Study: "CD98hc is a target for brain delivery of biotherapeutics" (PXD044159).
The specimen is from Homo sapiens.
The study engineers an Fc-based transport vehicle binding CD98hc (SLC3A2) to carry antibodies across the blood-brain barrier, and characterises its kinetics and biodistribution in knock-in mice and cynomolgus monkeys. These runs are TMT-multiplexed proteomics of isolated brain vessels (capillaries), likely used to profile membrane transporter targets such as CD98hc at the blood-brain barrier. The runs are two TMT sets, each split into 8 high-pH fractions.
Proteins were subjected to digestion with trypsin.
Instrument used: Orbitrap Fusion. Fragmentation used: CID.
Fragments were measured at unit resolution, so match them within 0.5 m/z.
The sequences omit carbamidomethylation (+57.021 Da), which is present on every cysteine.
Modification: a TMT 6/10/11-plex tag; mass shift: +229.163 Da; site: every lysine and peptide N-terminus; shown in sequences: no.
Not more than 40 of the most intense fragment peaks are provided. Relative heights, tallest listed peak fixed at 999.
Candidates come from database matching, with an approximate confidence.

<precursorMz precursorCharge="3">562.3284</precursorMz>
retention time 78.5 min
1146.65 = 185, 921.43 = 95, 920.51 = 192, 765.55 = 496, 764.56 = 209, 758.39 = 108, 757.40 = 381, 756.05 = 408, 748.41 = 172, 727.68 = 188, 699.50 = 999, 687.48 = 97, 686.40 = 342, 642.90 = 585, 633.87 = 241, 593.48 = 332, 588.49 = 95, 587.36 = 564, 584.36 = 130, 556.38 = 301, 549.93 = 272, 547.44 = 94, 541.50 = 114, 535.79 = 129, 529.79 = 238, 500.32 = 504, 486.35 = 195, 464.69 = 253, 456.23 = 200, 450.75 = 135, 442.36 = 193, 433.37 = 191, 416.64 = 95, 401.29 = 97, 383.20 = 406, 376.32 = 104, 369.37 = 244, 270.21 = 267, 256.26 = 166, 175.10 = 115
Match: RH[Oxidation]PEYAVSVLLR (65%) / RHP[Oxidation]EYAVSVLLR (10%)
Observed mass: 1683.963 Da
Identified fragments (best match):
1146.65 = 185 y10, 921.43 = 95 y8 13C, 920.51 = 192 y8, 765.55 = 496 b4, 764.56 = 209 ?, 758.39 = 108 y7 13C, 757.40 = 381 y7, 756.05 = 408 b11++, 748.41 = 172 b4-NH3, 727.68 = 188 ?, 699.50 = 999 b10++, 687.48 = 97 y6 13C, 686.40 = 342 y6, 642.90 = 585 b9++, 633.87 = 241 b9-H2O++, 593.48 = 332 b8++, 588.49 = 95 y5 13C, 587.36 = 564 y5, 584.36 = 130 b8-H2O++, 556.38 = 301 parent-H2O+++, 549.93 = 272 b7++, 547.44 = 94 ?, 541.50 = 114 ?, 535.79 = 129 ?, 529.79 = 238 ?, 500.32 = 504 y4, 486.35 = 195 ?, 464.69 = 253 b5++, 456.23 = 200 ?, 450.75 = 135 ?, 442.36 = 193 ?, 433.37 = 191 ?, 416.64 = 95 ?, 401.29 = 97 y3, 383.20 = 406 y3-H2O or b4++, 376.32 = 104 ?, 369.37 = 244 ?, 270.21 = 267 y2-H2O or b2++, 256.26 = 166 ?, 175.10 = 115 y1